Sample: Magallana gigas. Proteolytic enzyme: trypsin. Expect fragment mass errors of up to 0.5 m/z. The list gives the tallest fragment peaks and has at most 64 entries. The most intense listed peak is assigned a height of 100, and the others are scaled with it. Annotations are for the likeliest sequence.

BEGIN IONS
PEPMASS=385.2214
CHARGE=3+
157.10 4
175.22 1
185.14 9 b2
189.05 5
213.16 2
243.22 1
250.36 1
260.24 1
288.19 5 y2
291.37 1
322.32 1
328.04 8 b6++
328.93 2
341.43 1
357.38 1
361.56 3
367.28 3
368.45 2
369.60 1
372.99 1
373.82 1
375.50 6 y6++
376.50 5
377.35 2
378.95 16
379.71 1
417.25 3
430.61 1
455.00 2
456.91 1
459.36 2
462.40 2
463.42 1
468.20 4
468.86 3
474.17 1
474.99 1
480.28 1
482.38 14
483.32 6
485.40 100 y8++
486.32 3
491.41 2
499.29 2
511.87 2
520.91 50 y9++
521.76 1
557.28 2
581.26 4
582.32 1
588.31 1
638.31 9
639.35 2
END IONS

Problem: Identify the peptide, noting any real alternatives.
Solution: IAGYIHPNLR
Posterior probability: 0.99

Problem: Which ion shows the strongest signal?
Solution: m/z 485.40 = y8++; the last 8 residues (GYIHPNLR), charge 2+.

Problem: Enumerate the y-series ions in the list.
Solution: y2, y6, y8 and y9.

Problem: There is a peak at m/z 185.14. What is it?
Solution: m/z 185.14 is identified as b2, representing the first 2 residues (IA), charge 1+.

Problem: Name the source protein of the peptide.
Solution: Stabilin-2 (A0A8W8LXQ3), residues 1267 to 1276 (other genes whose proteins hold it: 1).